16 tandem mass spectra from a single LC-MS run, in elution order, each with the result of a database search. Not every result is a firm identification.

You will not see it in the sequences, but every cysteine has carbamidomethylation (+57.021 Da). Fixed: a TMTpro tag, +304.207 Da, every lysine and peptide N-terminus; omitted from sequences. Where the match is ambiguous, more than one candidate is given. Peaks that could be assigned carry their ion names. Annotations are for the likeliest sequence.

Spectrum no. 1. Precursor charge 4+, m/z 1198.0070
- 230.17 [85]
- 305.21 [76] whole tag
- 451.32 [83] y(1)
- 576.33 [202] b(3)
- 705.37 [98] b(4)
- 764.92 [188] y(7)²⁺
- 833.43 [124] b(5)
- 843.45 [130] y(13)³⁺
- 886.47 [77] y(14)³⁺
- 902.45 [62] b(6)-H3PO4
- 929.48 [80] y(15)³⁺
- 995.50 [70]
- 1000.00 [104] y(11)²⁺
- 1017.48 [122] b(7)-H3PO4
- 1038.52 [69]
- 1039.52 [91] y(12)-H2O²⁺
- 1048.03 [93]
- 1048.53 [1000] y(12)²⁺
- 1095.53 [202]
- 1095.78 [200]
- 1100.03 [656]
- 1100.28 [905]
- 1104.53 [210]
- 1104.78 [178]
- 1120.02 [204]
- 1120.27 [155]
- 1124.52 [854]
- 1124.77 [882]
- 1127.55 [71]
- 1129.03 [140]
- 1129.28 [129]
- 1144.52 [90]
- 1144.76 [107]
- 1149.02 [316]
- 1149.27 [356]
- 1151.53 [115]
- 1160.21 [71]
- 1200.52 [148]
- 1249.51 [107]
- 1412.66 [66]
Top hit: GVDEQS(+79.97)DS(+79.97)S(+79.97)EES(+79.97)EEEKPPEEDKEEEEEK
Confidence: strong
Monoisotopic mass: 4788.0060 Da
Error: -1.5 ppm

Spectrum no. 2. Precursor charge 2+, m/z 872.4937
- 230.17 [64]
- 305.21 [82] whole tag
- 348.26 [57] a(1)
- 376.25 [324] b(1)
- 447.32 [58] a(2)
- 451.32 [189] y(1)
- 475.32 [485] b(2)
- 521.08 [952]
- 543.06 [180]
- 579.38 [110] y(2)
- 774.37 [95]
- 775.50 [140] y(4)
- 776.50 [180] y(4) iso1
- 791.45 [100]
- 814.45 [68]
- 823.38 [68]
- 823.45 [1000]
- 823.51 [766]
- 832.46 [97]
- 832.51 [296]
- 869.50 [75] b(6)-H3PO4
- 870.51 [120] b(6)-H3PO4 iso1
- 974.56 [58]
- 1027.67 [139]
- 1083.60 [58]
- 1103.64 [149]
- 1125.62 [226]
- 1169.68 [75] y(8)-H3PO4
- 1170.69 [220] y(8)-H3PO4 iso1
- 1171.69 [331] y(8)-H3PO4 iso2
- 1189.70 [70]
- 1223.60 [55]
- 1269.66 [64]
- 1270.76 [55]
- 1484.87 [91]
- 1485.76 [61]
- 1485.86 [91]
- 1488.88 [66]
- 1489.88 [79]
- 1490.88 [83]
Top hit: AVPVES(+79.97)PVQK selected as M+2
Confidence: very strong
Monoisotopic mass: 1740.9672 Da

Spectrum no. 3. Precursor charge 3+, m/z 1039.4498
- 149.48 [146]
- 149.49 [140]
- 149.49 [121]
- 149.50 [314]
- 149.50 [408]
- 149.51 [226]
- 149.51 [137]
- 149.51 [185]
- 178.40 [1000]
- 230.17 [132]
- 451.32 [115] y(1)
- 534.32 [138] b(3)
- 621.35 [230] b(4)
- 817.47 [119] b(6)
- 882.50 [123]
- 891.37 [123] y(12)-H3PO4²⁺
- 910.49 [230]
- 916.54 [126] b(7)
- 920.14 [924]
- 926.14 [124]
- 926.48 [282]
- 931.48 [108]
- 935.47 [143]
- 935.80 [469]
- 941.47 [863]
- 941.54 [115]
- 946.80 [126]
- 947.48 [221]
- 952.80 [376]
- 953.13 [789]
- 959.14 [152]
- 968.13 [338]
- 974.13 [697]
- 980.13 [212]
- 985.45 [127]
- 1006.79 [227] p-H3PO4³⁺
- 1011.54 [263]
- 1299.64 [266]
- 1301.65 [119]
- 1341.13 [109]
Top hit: SAASPVVSSM(+15.99)PERASES(+79.97)S(+79.97)S(+79.97)EEK
Confidence: very weak
Runners-up: SAASPVVSSM(+15.99)PERAS(+79.97)ESS(+79.97)S(+79.97)EEK - very weak; SAASPVVSSM(+15.99)PERAS(+79.97)ES(+79.97)SS(+79.97)EEK - very weak; SAASPVVSSM(+15.99)PERAS(+79.97)ES(+79.97)S(+79.97)SEEK - very weak
The doubt is over which residue is modified.

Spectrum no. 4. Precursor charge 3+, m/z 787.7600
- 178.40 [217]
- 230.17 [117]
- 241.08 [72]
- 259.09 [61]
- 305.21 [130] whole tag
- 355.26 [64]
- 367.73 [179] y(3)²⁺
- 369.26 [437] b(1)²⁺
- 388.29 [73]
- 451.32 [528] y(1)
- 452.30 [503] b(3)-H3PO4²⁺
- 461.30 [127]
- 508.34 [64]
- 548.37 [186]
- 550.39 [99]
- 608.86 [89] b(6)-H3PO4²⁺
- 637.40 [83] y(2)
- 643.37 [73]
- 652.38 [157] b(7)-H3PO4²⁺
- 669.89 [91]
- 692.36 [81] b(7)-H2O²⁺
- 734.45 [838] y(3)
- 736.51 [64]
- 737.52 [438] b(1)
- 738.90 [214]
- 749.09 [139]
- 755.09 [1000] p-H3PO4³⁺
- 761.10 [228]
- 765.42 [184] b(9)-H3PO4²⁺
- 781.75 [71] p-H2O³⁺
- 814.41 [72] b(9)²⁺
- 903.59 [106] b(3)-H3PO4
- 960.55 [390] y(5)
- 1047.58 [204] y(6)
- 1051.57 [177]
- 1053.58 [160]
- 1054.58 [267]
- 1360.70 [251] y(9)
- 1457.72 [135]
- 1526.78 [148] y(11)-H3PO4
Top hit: KPS(+79.97)PSESPEPWK
Confidence: very strong
Monoisotopic mass: 2360.2599 Da
Error: -0.7 ppm

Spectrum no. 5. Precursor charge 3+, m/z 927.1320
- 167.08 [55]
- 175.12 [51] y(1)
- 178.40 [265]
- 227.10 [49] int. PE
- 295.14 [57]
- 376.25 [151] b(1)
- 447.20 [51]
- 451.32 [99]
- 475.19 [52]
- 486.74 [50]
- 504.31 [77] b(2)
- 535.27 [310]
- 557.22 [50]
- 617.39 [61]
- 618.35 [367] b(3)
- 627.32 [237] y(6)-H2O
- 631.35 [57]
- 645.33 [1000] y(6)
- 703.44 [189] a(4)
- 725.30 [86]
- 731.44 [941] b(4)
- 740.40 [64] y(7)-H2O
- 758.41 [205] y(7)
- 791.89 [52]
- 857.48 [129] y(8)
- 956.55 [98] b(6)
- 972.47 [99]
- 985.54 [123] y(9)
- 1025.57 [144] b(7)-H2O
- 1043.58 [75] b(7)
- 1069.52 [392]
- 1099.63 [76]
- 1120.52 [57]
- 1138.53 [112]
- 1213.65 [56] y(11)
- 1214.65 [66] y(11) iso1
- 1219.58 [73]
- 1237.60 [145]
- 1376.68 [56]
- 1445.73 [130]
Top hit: AQNLPQSPENT(+79.97)DLQVIPGSQTR selected as M+2
Confidence: weak
Runners-up: AQNLPQS(+79.97)PENTDLQVIPGSQTR selected as M+2 - very weak
The doubt is over which residue is modified.

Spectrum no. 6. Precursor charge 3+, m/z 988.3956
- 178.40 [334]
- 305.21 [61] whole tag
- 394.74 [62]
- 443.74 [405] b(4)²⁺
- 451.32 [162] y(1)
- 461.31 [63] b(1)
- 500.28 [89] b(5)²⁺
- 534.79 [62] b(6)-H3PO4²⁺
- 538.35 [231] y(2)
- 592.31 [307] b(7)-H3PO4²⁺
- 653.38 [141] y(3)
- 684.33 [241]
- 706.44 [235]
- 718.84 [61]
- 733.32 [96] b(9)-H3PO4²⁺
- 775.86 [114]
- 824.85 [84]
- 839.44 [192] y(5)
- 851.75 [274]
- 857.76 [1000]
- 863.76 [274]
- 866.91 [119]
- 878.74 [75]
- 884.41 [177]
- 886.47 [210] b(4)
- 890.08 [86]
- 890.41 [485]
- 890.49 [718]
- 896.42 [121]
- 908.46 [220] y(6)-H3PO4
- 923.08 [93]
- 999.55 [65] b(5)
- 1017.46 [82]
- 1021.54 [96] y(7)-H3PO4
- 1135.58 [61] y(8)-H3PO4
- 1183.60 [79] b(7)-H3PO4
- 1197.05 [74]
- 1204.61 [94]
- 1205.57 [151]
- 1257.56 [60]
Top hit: RFYDLS(+79.97)DS(+79.97)DS(+79.97)NLS(+79.97)GEDSK
Confidence: very strong
Monoisotopic mass: 2962.1610 Da
Error: +1.3 ppm

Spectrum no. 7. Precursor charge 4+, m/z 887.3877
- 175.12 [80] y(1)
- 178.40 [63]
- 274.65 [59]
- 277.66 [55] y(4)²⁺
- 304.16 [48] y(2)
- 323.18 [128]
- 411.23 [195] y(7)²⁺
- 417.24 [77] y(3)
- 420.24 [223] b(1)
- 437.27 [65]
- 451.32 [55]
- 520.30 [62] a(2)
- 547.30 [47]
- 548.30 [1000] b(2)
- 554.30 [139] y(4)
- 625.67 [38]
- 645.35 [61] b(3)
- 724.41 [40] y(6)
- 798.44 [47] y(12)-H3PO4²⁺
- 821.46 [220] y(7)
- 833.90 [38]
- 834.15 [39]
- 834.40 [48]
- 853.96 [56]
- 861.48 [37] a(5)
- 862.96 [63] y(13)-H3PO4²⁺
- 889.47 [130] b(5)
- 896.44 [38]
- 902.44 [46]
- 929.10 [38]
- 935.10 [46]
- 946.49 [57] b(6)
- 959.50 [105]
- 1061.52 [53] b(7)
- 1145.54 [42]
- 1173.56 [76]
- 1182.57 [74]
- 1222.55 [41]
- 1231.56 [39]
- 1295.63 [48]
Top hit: DQPPFGDS(+79.97)DDS(+79.97)VEADKSS(+79.97)PGIHLER
Confidence: strong
Runners-up: DQPPFGDS(+79.97)DDS(+79.97)VEADKS(+79.97)SPGIHLER - very weak
The doubt is over which residue is modified.
Monoisotopic mass: 3545.5287 Da
Error: -2.0 ppm

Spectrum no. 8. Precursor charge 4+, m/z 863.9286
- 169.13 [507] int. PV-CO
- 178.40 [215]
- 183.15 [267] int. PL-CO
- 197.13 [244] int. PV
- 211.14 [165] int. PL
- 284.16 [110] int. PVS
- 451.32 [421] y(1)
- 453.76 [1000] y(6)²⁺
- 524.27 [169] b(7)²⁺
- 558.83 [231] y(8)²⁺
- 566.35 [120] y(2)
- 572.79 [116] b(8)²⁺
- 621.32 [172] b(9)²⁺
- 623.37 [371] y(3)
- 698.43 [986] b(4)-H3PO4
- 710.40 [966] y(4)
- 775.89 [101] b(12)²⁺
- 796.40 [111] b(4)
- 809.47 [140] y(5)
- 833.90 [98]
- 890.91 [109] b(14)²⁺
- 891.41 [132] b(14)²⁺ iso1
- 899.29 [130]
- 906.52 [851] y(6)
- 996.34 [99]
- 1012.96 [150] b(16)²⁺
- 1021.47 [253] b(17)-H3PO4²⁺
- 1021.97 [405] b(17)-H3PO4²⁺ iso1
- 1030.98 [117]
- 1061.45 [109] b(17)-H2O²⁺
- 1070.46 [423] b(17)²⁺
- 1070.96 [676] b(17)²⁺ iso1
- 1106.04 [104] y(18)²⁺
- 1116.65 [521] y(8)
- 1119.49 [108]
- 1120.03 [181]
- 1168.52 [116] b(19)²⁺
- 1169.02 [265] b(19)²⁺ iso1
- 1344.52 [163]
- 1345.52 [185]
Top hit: GPRT(+79.97)PPGPPPPDDDEDDPVPLPVSGDK selected as M+1
Confidence: very strong
Monoisotopic mass: 3450.6841 Da

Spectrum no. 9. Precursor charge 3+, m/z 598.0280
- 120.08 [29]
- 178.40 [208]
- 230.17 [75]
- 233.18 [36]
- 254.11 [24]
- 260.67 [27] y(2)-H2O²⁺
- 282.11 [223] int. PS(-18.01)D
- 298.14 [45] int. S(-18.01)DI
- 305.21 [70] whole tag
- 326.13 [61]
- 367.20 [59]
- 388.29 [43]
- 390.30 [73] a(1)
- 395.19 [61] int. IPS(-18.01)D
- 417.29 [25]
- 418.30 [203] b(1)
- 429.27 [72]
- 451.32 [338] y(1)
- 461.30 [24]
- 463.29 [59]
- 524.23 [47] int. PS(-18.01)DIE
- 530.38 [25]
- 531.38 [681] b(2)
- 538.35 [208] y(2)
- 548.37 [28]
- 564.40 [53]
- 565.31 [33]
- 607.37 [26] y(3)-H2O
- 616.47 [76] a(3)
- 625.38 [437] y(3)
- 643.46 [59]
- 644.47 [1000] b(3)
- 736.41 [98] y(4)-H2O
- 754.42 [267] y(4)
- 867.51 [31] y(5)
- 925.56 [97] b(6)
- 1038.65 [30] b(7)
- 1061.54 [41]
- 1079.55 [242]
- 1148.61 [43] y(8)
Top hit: ILIPS(-18.01)DIESSK
Confidence: strong
Monoisotopic mass: 1791.0639 Da
Error: -1.0 ppm

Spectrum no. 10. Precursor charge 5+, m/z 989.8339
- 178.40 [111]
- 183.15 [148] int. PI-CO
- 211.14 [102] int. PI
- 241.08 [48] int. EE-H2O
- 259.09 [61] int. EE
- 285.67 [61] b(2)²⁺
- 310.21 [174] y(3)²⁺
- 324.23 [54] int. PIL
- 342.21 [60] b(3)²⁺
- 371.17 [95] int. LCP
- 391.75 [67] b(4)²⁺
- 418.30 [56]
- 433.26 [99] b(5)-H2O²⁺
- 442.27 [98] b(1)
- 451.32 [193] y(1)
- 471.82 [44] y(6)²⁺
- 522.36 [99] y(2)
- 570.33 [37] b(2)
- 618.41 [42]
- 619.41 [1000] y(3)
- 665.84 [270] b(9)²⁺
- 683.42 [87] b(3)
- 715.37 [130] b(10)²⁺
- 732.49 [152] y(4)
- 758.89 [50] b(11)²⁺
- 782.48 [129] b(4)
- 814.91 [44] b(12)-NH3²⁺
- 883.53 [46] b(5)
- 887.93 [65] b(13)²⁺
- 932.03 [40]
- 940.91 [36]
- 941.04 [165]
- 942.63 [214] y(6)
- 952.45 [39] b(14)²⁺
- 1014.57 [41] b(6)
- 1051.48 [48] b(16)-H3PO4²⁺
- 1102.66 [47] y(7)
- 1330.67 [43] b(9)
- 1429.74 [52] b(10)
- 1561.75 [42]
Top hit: HQIVTMSNDVSEEES(+79.97)EEEEEDS(+79.97)DEEEVELCPILPAK selected as M+2
Confidence: very strong
Monoisotopic mass: 4942.1359 Da

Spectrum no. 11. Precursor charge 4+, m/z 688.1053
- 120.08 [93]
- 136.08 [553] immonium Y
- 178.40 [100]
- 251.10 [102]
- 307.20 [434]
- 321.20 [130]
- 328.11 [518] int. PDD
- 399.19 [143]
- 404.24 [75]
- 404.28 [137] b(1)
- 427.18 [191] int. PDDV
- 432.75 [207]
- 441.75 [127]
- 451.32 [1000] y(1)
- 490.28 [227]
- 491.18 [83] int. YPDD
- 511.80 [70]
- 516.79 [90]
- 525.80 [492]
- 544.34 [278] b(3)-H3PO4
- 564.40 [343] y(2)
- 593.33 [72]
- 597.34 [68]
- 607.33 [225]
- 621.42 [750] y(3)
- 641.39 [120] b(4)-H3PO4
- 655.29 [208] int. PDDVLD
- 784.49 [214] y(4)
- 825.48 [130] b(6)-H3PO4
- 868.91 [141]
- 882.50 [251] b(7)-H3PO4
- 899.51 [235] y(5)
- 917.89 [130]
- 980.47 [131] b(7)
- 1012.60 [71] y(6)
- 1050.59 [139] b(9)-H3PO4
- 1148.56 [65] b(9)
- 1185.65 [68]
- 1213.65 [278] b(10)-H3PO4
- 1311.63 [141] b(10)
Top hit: VAS(+79.97)PPSGPAYPDDVLDYGLK
Confidence: very strong
Monoisotopic mass: 2748.3909 Da
Error: +0.4 ppm

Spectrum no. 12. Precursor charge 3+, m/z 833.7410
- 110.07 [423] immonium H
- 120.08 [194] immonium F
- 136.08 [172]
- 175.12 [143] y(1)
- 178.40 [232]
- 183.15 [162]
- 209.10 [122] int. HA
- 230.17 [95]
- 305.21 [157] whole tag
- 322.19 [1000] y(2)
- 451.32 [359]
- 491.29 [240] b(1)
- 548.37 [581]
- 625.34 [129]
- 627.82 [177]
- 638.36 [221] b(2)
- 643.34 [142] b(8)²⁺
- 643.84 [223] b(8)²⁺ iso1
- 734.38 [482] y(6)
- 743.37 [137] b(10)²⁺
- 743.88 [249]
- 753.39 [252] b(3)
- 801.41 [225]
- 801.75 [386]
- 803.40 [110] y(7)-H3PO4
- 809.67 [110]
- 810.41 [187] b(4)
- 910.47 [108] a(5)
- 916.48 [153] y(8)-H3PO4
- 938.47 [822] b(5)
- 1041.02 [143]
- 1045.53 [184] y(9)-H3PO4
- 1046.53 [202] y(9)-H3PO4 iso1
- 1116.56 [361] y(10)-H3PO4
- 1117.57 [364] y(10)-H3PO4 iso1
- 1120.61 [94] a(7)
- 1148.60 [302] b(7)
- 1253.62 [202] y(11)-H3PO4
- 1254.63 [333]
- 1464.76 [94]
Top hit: WFN(+0.98)GQPIHAELS(+79.97)PVTDFR
Confidence: strong
Monoisotopic mass: 2498.1956 Da
Error: +2.2 ppm

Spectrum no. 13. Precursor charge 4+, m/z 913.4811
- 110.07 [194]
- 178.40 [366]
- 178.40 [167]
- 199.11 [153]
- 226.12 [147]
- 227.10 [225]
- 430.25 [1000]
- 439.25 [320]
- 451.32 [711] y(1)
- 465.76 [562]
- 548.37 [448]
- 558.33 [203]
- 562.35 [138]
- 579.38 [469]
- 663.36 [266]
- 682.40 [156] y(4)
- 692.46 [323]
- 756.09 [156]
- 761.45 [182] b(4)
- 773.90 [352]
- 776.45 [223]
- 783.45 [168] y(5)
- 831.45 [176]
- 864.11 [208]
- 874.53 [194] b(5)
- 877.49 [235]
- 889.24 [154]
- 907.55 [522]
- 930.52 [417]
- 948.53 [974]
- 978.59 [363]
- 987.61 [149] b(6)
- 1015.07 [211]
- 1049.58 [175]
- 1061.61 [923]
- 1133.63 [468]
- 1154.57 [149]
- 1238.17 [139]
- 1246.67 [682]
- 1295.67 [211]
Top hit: QQSLILSYAEDETDVEGTVNGVTLTSSGK selected as M+1
Confidence: weak

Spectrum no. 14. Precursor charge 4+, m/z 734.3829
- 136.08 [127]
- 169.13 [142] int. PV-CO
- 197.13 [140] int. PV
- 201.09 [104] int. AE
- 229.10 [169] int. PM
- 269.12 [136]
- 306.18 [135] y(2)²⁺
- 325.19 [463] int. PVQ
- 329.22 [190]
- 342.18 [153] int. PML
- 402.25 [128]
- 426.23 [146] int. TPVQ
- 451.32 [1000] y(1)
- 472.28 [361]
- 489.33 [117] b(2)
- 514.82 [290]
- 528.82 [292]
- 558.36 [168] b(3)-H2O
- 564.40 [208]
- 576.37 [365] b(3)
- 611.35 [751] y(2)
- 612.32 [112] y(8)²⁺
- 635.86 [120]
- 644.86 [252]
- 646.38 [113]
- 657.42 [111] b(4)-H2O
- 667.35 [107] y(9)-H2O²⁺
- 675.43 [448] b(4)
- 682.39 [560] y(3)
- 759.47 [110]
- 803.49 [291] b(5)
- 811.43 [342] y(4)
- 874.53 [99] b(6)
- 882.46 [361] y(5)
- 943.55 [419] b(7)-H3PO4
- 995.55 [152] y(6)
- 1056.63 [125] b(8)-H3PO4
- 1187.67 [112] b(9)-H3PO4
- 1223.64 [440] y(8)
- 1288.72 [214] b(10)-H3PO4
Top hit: ALSVQAS(+79.97)LMTPVQPMLAEACK selected as M+1
Confidence: moderate
Runners-up: ALSVQAS(+79.97)LMTPVQ(+0.98)PMLAEACK - very weak
The 1 Da shift has two readings: isotope or deamidation.

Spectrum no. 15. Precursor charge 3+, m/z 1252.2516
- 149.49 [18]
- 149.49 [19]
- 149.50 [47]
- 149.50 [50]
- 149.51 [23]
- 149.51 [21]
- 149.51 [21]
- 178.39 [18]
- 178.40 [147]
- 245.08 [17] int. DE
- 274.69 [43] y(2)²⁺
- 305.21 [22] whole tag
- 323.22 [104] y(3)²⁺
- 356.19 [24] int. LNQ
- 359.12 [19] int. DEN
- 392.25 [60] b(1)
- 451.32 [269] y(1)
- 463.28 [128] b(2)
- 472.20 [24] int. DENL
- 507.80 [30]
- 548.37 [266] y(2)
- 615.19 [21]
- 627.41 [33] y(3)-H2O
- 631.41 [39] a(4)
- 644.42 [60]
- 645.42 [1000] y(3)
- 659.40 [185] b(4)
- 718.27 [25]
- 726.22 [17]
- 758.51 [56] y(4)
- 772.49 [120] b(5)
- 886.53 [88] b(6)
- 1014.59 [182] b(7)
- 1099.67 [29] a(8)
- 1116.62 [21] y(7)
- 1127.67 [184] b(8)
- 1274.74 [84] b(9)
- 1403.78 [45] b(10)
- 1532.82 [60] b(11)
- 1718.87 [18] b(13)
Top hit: SAPVLNQIFEEGES(+79.97)DDEFDMDENLPPK selected as M+1
Confidence: very strong
Monoisotopic mass: 3752.7302 Da

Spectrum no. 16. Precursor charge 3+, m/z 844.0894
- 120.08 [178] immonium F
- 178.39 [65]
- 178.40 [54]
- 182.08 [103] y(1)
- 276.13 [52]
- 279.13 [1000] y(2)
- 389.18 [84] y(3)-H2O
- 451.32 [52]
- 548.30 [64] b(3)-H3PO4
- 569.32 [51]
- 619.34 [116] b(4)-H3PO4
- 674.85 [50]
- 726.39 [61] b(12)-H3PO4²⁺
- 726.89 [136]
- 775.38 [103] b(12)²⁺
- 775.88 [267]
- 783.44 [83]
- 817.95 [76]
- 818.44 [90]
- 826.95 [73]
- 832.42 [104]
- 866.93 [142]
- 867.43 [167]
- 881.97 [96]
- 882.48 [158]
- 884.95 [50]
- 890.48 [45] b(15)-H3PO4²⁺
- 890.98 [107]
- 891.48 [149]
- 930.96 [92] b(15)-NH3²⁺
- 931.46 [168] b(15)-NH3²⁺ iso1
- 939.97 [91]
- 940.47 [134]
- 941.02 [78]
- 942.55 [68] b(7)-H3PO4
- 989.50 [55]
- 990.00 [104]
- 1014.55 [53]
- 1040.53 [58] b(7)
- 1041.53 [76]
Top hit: SSS(+79.97)APLIHGLSDLSQVFQPY
Confidence: weak
Runners-up: SS(+79.97)SAPLIHGLSDLSQVFQPY - very weak; S(+79.97)SSAPLIHGLSDLSQVFQPY - very weak
The doubt is over which residue is modified.

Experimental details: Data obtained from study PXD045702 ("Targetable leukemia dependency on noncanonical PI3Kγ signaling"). Species of origin: Homo sapiens. Conditions of this sample: extract: phosphopeptide enrichment (Fe-NTA). Enzyme: trypsin. For these measurements the instrument was Orbitrap Fusion Lumos and fragmentation was done by HCD.